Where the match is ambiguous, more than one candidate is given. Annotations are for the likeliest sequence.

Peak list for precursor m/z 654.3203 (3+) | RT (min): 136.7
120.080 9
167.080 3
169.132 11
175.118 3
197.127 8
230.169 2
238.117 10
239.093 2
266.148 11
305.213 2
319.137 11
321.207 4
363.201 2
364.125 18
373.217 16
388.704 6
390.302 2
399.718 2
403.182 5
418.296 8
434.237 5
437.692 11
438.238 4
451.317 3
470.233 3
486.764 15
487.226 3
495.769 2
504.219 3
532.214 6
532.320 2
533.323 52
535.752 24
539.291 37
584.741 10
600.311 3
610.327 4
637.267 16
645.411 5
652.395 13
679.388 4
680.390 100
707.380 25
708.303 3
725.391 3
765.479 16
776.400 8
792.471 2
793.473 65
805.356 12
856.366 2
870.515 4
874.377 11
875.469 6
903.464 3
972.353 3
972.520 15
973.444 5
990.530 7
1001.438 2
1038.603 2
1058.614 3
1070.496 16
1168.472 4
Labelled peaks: 120.080 immonium F; 169.132 internal-PV-CO; 175.118 y_1+; 197.127 internal-PV; 266.148 internal-PAP; 305.213 cleaved tag; 319.137 y_5++; 364.125 internal-PVS(ph); 373.217 y_3+; 390.302 a_1+; 403.182 y_7++; 418.296 b_1+; 437.692 y_8-H3PO4++; 487.226 y_9-H3PO4++; 532.214 internal-PVS(ph)PA; 533.323 b_2+; 535.752 y_10-H3PO4++; 539.291 y_5-H3PO4+; 584.741 y_10++; 610.327 y_6-H3PO4+; 637.267 y_5+; 652.395 a_3+; 680.390 b_3+; 707.380 y_7-H3PO4+; 708.303 y_6+; 765.479 a_4+; 793.473 b_4+; 805.356 y_7+; 874.377 y_8-H3PO4+; 972.353 y_8+; 973.444 y_9-H3PO4+; 1058.614 b_7-H3PO4+; 1070.496 y_10-H3PO4+; 1168.472 y_10+
Plausible peptides: {"(tmtpro)-IDFIPVS(ph)PAPS(ph)PTR": 0.99}
Modifications: a TMTpro tag on the N-terminus, phosphorylation on S7 and phosphorylation on S11 | Theoretical neutral mass: 1959.9433 Da | Mass error: -2.1 ppm | Bonds covered: 10 of 13 | Residues whose order the peaks leave open: P5-V6, P10-S11, P12-T13

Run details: Sample details: fraction: 1. Digested with trypsin. Fragmentation method: HCD.